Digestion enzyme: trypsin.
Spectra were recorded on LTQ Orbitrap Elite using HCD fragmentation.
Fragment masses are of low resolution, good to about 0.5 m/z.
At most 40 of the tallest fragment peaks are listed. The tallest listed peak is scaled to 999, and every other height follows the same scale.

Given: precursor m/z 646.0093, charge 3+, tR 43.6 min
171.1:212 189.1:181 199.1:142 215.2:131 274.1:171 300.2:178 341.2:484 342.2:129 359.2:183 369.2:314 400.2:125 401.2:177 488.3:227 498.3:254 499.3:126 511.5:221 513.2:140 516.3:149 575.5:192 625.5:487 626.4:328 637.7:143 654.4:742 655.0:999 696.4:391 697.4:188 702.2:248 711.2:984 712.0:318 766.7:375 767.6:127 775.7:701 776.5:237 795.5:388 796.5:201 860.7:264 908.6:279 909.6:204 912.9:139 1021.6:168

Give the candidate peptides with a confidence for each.
#1 ESGLEIGTQLLVAHSPER, probability 99%

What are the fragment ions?
y3 401.2
y4 488.3
y5 625.5
y6 696.4
y7 795.5
y8 908.6
y9 1021.6
y9++ 511.5
y9+++ 341.2
y10++ 575.5
y12++ 654.4
y13++ 711.2
y14++ 775.7
y16++ 860.7
b3 274.1
b5 516.3
b2-H2O 199.1
b4-H2O 369.2
b5-H2O 498.3
a2 189.1
a4 359.2
y6 isotope 697.4
y7 isotope 796.5
y8 isotope 909.6

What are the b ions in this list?
b3 and b5.